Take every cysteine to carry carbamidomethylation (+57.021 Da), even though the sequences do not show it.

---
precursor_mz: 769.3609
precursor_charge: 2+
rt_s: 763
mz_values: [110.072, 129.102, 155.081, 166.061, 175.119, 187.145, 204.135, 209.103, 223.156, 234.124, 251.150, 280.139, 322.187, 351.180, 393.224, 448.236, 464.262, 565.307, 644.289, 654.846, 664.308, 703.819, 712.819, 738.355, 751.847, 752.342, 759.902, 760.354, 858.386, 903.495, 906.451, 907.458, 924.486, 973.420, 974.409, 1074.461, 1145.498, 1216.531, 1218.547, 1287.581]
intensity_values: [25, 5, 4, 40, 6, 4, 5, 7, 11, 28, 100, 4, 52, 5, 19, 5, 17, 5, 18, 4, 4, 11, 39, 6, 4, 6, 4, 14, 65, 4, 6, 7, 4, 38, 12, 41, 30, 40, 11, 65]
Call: IHAAATN(+0.98)GHSECLR [99%]
Modified residues: deamidation on N7
Calculated monoisotopic mass: 1536.7103 Da
Mass error: -2.0 ppm
Protein: Serine/threonine-protein phosphatase 6 regulatory ankyrin repeat subunit A (ANKRD28, O15084)
Residues: 621-634
Precursor neutral mass: 1536.707 Da
Marked peaks: {"110.072": "H immonium", "175.119": "y1", "209.103": "int HA", "223.156": "a2", "251.150": "b2", "280.139": "int HAA", "322.187": "b3", "351.180": "int HAAA", "393.224": "b4", "448.236": "y3", "464.262": "b5", "565.307": "b6", "644.289": "y12^2", "664.308": "y5", "703.819": "y13-H2O^2", "712.819": "y13^2", "760.354": "precursor-H2O^2", "858.386": "y7", "973.420": "y8", "1074.461": "y9", "1145.498": "y10", "1216.531": "y11", "1287.581": "y12"}

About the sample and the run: Sample organism: Homo sapiens. Recorded for this sample: run type: fraction series; strain: Hep3B; material: cells; health: hepatocellular carcinoma; method: Q Exactive, data-dependent LC-MS/MS; fraction: fraction 20. For these spectra the fragmentation method was HCD.